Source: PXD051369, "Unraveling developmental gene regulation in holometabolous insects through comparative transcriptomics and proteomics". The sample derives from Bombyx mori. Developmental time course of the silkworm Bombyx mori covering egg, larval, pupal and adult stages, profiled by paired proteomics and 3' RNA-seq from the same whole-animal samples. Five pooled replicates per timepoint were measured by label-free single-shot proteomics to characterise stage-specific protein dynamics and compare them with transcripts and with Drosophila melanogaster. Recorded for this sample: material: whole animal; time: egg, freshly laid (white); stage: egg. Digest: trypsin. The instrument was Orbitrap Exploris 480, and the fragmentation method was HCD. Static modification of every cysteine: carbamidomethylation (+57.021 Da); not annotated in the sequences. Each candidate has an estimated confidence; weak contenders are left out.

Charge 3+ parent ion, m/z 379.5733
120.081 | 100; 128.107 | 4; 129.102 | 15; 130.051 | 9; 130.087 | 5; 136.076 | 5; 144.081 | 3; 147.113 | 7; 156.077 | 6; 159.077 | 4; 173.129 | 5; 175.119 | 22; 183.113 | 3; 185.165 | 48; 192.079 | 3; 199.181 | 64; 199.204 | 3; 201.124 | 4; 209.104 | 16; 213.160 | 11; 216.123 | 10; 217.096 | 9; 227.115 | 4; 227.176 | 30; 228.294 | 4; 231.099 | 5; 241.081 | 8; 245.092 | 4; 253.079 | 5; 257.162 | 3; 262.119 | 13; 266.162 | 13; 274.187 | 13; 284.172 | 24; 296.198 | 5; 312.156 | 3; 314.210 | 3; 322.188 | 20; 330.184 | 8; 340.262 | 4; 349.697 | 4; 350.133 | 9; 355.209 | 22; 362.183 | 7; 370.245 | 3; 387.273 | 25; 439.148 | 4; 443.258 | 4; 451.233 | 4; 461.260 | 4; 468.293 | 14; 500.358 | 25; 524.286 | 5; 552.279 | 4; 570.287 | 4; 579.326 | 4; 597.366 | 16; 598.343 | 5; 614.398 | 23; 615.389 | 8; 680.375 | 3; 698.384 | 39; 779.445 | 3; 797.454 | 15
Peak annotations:
m/z 129.102: y1-H2O
m/z 130.087: y1-NH3
m/z 147.113: y1
m/z 199.181: a2
m/z 227.176: b2
m/z 266.162: y2-H2O
m/z 284.172: y2
m/z 296.198: internal LVT-H2O
m/z 314.210: internal LVT
m/z 322.188: internal IAH
m/z 340.262: b3
m/z 349.697: y6^2
m/z 355.209: y3
m/z 451.233: internal EIAH
m/z 468.293: y4
m/z 579.326: y5-H2O
m/z 680.375: y6-H2O
m/z 698.384: y6
m/z 779.445: y7-H2O
m/z 797.454: y7
Peptide: LLLVTEIAHK, 0.99
Calculated mass: 1135.6965 Da
Precursor error: +1.4 ppm
Share of listed intensity explained: 38%
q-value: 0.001
Taxon: Bombyx mori